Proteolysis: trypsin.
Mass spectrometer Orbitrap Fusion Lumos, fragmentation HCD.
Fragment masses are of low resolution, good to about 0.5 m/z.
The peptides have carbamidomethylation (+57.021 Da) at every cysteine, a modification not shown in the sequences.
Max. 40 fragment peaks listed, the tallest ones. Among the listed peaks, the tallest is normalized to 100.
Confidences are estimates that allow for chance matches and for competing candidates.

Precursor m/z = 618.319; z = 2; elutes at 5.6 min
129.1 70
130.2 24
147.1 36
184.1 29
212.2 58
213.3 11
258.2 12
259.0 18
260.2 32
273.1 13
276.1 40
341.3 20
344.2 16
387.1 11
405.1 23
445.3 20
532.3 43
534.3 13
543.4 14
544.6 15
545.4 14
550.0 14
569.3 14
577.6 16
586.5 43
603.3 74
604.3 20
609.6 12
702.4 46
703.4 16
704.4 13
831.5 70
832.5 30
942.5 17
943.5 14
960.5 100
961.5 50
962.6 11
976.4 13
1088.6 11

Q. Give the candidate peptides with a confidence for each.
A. {"M[Oxidation]KEEVASGQIK": 0.99}

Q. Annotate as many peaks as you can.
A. {"y1": 147.1, "y2": 260.2, "y4": 445.3, "y5": 532.3, "y6": 603.3, "y7": 702.4, "y8": 831.5, "y9": 960.5, "y10": 1088.6, "b2": 276.1, "b3": 405.1, "b4": 534.3, "b9": 976.4, "y1-H2O": 129.1, "y9-H2O": 942.5, "b2-NH3": 259.0, "b3-H2O": 387.1, "precursor-H2O^2": 609.6, "y6 isotope": 604.3, "y7 isotope": 703.4, "y8 isotope": 832.5, "y9 isotope": 961.5}

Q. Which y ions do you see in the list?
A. y1, y2, y4, y5, y6, y7, y8, y9 and y10.

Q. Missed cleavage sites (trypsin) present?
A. Missed after K2; count 1.

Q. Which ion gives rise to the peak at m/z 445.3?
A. What appears at m/z 445.3 is y4, namely the last 4 residues (GQIK), charge 1+.

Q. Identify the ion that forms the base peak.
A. The peak at m/z 960.5 is y9: the last 9 residues (EEVASGQIK), charge 1+.